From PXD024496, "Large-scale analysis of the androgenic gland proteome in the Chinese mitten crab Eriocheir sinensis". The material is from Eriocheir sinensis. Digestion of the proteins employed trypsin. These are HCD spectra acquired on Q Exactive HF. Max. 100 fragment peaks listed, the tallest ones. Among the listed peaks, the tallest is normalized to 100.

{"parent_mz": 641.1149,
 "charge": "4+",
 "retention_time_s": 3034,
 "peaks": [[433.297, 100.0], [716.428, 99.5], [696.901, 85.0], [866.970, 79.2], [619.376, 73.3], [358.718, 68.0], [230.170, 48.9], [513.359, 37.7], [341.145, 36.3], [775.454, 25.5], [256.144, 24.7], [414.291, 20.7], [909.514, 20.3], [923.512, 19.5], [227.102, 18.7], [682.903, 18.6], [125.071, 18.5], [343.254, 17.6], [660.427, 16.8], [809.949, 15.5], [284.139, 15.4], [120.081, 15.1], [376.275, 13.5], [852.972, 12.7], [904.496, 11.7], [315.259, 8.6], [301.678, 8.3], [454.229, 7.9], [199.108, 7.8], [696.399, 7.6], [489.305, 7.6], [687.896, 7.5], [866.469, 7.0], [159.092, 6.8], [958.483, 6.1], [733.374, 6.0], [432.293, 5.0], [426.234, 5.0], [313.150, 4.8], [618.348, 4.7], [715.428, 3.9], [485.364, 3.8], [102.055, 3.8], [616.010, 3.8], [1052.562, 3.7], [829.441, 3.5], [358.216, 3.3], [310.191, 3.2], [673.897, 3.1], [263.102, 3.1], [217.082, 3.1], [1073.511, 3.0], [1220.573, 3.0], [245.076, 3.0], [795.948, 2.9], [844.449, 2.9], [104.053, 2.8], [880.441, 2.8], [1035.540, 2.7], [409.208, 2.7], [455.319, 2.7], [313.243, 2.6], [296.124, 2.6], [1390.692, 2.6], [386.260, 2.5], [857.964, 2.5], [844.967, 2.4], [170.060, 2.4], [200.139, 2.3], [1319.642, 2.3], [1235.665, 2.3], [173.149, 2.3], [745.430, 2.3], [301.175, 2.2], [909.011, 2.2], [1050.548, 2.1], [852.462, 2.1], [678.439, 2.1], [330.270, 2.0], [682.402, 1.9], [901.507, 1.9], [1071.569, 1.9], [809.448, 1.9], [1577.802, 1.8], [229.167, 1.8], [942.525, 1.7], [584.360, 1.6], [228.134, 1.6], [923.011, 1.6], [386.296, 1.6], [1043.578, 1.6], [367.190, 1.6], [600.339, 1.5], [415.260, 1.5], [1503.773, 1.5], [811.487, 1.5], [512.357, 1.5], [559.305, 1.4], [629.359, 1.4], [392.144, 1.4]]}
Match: (tmt)-IAVFN(deam)EMK(tmt)PENIPWGK(tmt)
Reliability: 0.99
PTMs: a TMT 6/10/11-plex tag on the N-terminus, deamidation on N5, a TMT 6/10/11-plex tag on K8 and a TMT 6/10/11-plex tag on K16 | Monoisotopic mass: 2560.4332 Da | Precursor mass error: -1.1 ppm | Backbone bonds with an ion: 15 of 15 | Order not shown by the fragments: none
Peaks accounted for:
433.297	y_2
716.428	y_4
696.901	b_8²⁺
866.970	b_11²⁺
619.376	y_3
358.718	y_4²⁺
230.170	cleaved tag
513.359	b_3
341.145	int(PEN)
775.454	b_5
256.144	int(PW-CO)
414.291	b_2
923.512	b_12²⁺
227.102	int(PE)
343.254	b_1
660.427	b_4
809.949	b_10²⁺
284.139	int(PW)
120.081	imm(F)
376.275	y_1
904.496	b_6
315.259	a_1
301.678	y_3-NH3²⁺
454.229	int(PENI)
199.108	int(PE-CO)
489.305	int(MK(tmt))
687.896	b_8-H2O²⁺
159.092	imm(W)
733.374	int(N(deam)EMK(tmt))
618.348	int(EMK(tmt))
485.364	a_3
102.055	imm(E)
310.191	y_3²⁺
263.102	int(FN(deam))
217.082	int(N(deam)E-CO)
245.076	int(N(deam)E)
104.053	imm(M)
1035.540	b_7
455.319	int(K(tmt)P)
857.964	b_11-H2O²⁺
200.139	int(NI-CO)
745.430	b_9²⁺
584.360	int(K(tmt)PE)
228.134	int(NI)
386.296	a_2
600.339	int(EMK(tmt)-H2O)
415.260	y_5²⁺
392.144	int(FN(deam)E)